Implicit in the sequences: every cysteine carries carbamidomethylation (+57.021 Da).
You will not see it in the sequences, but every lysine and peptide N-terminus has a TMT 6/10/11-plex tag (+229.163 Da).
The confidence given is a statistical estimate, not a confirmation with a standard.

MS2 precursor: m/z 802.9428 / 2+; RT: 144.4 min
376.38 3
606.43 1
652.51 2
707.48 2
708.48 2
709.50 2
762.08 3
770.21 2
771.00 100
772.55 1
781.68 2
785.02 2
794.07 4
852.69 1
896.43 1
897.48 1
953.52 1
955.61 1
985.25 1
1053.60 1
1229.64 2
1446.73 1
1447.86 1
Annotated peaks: 376.38 is y1, 606.43 is b3, 652.51 is y3, 794.07 is precursor-18^2, 953.52 is b6, 1229.64 is b8
Ranked matches:
#1 TFQM[Oxidation]AEYLK, highly likely
Molecular formula: C68[13C]8H119N13[15N]2O20S | Calculated mass: 1603.8686 Da | Precursor error: +1.5 ppm | Explained intensity: 10% | Backbone bonds with an ion: 3 of 8 | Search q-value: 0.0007 | Residues whose order the peaks leave open: T1-Q3, M4-E6, Y7-L8

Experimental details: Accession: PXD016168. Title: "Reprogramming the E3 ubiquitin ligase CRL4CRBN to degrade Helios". Species: Homo sapiens. The digestion used trypsin. Acquired on Orbitrap Fusion Lumos with CID. Fragment masses are of low resolution, good to about 0.5 m/z.